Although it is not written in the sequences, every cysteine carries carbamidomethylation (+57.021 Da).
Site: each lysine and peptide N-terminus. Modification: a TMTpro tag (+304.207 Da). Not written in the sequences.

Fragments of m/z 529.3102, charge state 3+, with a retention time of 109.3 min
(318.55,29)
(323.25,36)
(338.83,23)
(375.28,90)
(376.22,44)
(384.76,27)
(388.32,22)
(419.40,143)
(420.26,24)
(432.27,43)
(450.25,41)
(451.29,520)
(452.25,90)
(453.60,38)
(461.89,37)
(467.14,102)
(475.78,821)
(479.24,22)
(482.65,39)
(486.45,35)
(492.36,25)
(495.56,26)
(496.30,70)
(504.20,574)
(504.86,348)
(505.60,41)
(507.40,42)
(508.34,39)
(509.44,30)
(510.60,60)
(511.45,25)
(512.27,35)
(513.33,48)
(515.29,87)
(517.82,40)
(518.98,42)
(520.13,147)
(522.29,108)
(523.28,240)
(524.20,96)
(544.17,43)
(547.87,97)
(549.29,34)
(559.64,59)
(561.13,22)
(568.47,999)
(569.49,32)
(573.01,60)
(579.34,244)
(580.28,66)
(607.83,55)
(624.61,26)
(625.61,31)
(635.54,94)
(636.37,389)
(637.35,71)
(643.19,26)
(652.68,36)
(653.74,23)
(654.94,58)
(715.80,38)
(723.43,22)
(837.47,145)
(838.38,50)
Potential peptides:
- SMSLNIGGAK - very strong, 99%
Modifications: only the fixed ones; Formula: C56[13C]14H122N14[15N]4O20S; Calculated mass: 1584.9155 Da; Precursor mass error: -4.2 ppm; Matched intensity: 67%; Bonds covered: 7 of 9; Measured neutral mass: 1584.909 Da; Residues whose order the peaks leave open: S1-M2, S3-L4
Marked peaks:
568.47	b9++
475.78	b6++
504.20	b7++
451.29	y1+
636.37	y4+
579.34	y3+
523.28	b2+
837.47	b5+
419.40	b5++
522.29	y2+
524.20	b2+ M+1
375.28	y5++
452.25	y1+ M+1
637.35	y4+ M+1
580.28	y3+ M+1
838.38	b5+ M+1
432.27	y6++
723.43	b4+

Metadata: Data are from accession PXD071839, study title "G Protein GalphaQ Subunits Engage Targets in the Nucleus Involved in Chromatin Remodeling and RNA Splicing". This sample is of Homo sapiens origin. Sample conditions: strain: HEK293A; material: cells; extract: streptavidin pulldown of biotinylated proteins; multiplexed conditions: Galphaq(Q209L)-TurboID, Galphaq(wild type)-TurboID, TurboID-CaaX control. Digestion of the proteins employed trypsin. The peptide ions were fragmented by CID; the mass spectrometer was Orbitrap Fusion. Expect fragment mass errors of up to 0.5 m/z.